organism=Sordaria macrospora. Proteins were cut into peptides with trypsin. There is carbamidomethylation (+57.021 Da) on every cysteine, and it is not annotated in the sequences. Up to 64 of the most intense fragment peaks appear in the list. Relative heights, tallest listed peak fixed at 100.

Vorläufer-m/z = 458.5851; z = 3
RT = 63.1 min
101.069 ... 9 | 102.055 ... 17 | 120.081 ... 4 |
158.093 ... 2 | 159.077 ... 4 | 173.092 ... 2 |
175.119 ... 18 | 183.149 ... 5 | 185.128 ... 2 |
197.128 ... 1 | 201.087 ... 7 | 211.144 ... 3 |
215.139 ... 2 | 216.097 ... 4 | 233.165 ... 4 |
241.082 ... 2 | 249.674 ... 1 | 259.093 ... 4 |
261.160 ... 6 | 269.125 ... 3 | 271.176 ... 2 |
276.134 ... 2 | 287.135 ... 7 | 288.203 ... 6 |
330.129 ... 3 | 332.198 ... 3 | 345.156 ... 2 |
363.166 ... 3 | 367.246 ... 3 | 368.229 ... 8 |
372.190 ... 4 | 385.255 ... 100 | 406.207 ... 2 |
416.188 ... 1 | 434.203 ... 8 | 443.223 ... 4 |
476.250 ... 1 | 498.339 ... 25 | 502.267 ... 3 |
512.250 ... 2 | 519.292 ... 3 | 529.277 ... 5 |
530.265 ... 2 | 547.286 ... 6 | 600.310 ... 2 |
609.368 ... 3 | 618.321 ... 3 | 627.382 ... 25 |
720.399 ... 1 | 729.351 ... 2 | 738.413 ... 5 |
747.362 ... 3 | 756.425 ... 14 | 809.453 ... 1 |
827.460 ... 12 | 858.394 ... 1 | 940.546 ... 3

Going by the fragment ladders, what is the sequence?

The precursor ion (m/z 458.5851, charge 3+) has a neutral mass of 1372.733 Da.

For the y series, read from the C-terminus and start from water plus a proton (19.018):
y1 175.119: +156.101 = R
y2 288.203: +113.084 = L/I
y3 385.255: +97.052 = P
y4 498.339: +113.084 = L/I
y5 627.382: +129.043 = E
y6 756.425: +129.043 = E
y7 827.460: +71.035 = A
y8 940.546: +113.086 = L/I
MH+ - last y ion: 433.19 = a gap that this step does not resolve

With a proton (1.007) as the starting point, the b ladder from the N-terminus reads:
b2 159.077: +158.070 = perhaps A + S, or G + T (order unknown)
b3 287.135: +128.058 = Q
b4 434.203: +147.068 = F
b5 547.286: +113.083 = L/I
b6 618.321: +71.035 = A
b7 747.362: +129.041 = E

What the steps support is (158.070 Da)QFLAEELPLR; they leave the rest open. Leu and Ile weigh the same, so both are written L.

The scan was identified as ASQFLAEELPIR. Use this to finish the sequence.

158.070 Da is AS, whose residues add up to 158.069.
The whole peptide comes to 1372.735 Da, against 1372.733 measured.

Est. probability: 99%
Fragment annotation: 101.069 [Imm-Q] | 102.055 [Imm-E] | 120.081 [Imm-F] | 158.093 [y1-NH3] | 159.077 [b2] | 173.092 [internal AE-CO] | 175.119 [y1] | 183.149 [internal LP-CO] | 185.128 [internal LA] | 201.087 [internal AE] | 211.144 [internal LP] | 216.097 [internal SQ] | 233.165 [internal FL-CO] | 241.082 [internal EE-H2O] | 249.674 [y4^2] | 259.093 [internal EE] | 261.160 [internal FL] | 269.125 [b3-H2O] | 271.176 [y2-NH3] | 276.134 [internal QF] | 287.135 [b3] | 288.203 [y2] | 330.129 [internal AEE] | 332.198 [internal FLA] | 345.156 [internal SQF-H2O] | 363.166 [internal SQF] | 367.246 [y3-H2O] | 368.229 [y3-NH3] | 385.255 [y3] | 406.207 [a4] | 416.188 [b4-H2O] | 434.203 [b4] | 476.250 [internal SQFL] | 498.339 [y4] | 519.292 [a5] | 529.277 [b5-H2O] | 530.265 [b5-NH3] | 547.286 [b5] | 600.310 [b6-H2O] | 609.368 [y5-H2O] | 618.321 [b6] | 627.382 [y5] | 729.351 [b7-H2O] | 738.413 [y6-H2O] | 747.362 [b7] | 756.425 [y6] | 809.453 [y7-H2O] | 827.460 [y7] | 858.394 [b8-H2O] | 940.546 [y8]